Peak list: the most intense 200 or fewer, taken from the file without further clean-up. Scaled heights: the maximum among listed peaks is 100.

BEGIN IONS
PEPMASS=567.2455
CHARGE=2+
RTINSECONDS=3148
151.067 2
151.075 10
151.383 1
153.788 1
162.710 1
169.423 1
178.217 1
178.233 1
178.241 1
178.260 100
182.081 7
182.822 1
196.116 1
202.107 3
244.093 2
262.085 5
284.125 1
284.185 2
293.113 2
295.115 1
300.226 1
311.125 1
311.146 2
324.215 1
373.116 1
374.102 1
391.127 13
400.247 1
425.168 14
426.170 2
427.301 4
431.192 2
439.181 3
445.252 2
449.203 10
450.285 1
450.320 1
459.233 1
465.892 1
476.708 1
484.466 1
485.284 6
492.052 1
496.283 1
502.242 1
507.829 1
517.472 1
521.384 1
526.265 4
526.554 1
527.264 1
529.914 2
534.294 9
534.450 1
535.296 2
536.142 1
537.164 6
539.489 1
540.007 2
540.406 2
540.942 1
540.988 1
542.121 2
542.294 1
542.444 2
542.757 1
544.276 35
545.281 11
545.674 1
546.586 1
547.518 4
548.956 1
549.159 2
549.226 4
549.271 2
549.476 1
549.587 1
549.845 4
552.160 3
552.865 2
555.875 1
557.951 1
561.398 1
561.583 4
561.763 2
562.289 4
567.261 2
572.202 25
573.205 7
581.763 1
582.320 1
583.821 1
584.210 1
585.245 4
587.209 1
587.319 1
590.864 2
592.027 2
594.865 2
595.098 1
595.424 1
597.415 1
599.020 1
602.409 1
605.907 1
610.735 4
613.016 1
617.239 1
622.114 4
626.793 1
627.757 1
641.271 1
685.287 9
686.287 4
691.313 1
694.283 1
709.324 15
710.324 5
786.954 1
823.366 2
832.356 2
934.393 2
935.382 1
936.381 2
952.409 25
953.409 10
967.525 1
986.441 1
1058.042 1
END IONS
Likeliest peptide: ATEFIM[Oxidation]NEY
Confidence: confident
Other candidates: none found
Modified residues: oxidation on M6 | Chemical formula: C50H72N10O18S | Monoisotopic mass: 1132.4747 Da | Matched intensity: 44% | Bonds covered: 6 of 8 | Organism: Homo sapiens | Neutral mass: 1132.476 Da
Peaks accounted for: 182.081 -> y1; 311.125 -> y2; 425.168 -> y3; 572.202 -> y4; 685.287 -> y5; 832.356 -> y6; 449.203 -> b4; 562.289 -> b5; 709.324 -> b6; 823.366 -> b7; 952.409 -> b8; 293.113 -> y2-H2O; 284.125 -> b3-H2O; 431.192 -> b4-H2O; 544.276 -> b5-H2O; 691.313 -> b6-H2O; 934.393 -> b8-H2O; 935.382 -> b8-NH3; 534.294 -> a5; 373.116 -> int. M[Oxidation]NE-H2O; 391.127 -> int. M[Oxidation]NE; 426.170 -> y3 isotope; 535.296 -> a5 isotope; 545.281 -> b5-H2O isotope; 573.205 -> y4 isotope; 686.287 -> y5 isotope; 710.324 -> b6 isotope; 953.409 -> b8 isotope

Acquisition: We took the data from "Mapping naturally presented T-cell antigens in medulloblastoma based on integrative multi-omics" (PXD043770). The sample derives from Homo sapiens. Experimental condition: material: brain tumor tissue; clinical group: medulloblastoma; extract: HLA class I immunoprecipitation (W6/32). No protease digestion was performed before the peptides were measured. The measurements used Orbitrap Fusion Lumos as the mass spectrometer and CID for fragmentation.